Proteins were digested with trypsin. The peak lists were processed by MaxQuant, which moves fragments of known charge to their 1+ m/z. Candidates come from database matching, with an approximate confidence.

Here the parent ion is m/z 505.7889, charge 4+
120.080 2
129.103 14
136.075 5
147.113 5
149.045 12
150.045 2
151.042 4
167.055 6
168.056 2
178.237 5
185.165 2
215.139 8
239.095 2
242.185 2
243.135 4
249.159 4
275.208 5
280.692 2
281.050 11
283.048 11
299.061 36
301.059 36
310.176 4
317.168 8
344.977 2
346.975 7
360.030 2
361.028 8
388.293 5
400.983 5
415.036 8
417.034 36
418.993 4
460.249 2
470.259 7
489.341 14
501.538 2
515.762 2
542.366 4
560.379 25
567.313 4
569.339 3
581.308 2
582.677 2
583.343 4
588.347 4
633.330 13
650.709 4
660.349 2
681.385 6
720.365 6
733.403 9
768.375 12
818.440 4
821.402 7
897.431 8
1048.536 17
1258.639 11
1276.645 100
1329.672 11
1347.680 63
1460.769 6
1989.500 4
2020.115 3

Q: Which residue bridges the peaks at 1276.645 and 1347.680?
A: The residue mass of alanine (A) is 71.037, which matches the gap of 71.035.

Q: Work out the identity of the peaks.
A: 147.113 is y(1), 275.208 is y(2), 388.293 is y(3), 489.341 is y(4), 560.379 is y(5), 280.692 is y(5)++, 588.347 is y(16)+++, 243.135 is b(4)++, 681.385 is b(6), 818.440 is b(7), 460.249 is b(8)++, 1048.536 is b(9), 581.308 is b(10)++, 1276.645 is b(11), 1347.680 is b(12), 1460.769 is b(13), 129.103 is y(1)-H2O, 542.366 is y(5)-H2O, 515.762 is b(9)-H2O++, 1258.639 is b(11)-H2O, 1329.672 is b(12)-H2O, 501.538 is precursor-NH3++++, 215.139 is int TL, 242.185 is int LK

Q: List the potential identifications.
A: AWARPVHTELDALATLKK
Match probability: 0.99

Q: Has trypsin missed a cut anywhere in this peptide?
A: Number missed: 1, directly after K17.

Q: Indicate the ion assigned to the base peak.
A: m/z 1276.645 is assigned as b(11), that is, the first 11 residues (AWARPVHTELD), charge 1+.